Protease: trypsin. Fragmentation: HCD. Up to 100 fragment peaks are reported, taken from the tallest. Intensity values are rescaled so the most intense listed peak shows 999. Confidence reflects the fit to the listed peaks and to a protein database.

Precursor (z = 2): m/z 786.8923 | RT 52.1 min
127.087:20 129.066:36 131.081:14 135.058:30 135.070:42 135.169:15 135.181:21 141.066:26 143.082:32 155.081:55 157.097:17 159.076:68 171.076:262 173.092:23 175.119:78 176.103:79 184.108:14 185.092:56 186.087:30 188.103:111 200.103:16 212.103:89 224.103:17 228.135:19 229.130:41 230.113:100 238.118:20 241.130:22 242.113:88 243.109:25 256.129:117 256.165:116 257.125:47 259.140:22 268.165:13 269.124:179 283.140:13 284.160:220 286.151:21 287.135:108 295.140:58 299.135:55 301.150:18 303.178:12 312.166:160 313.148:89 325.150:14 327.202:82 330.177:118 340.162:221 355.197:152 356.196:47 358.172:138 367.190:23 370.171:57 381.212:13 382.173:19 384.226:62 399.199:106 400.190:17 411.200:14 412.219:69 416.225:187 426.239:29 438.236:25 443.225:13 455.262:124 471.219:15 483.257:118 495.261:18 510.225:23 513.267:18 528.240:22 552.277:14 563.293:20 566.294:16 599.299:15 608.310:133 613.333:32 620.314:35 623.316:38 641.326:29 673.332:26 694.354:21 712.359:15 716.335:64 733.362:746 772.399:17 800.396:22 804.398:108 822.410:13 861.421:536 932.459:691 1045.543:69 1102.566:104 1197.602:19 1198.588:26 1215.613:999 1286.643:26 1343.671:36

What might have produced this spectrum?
{"GATGAP(+15.99)GIAGAP(+15.99)GFP(+15.99)GAR": 0.90}

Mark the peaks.
175.119  y1
303.178  y3
416.225  y4
563.293  y5
620.314  y6
733.362  y7
804.398  y8
861.421  y9
932.459  y10
1045.543  y11
1102.566  y12
1215.613  y13
608.310  y13^2
1286.643  y14
1343.671  y15
129.066  b2
230.113  b3
287.135  b4
358.172  b5
471.219  b6
528.240  b7
641.326  b8
712.359  b9
229.130  y2-17
286.151  y3-17
399.199  y4-17
716.335  y7-17
1198.588  y13-17
212.103  b3-18
269.124  b4-18
340.162  b5-18
510.225  b7-18
623.316  b8-18
694.354  b9-18
822.410  b11-18
259.140  a4
330.177  a5
443.225  a6
613.333  a8
131.081  int(TG-28)
141.066  int(TG-18)
143.082  int(P(+15.99)G-28)
155.081  int(AT-18)
157.097  int(AP(+15.99)-28)
159.076  int(TG)
171.076  int(P(+15.99)G)
173.092  int(AT)
185.092  int(AP(+15.99))
200.103  int(AGA)
242.113  int(GAP(+15.99))
284.160  int(P(+15.99)GI)
299.135  int(GAP(+15.99)G)
301.150  int(ATGA)
313.148  int(AGAP(+15.99))
355.197  int(AP(+15.99)GI)
412.219  int(P(+15.99)GIAG)
483.257  int(P(+15.99)GIAGA)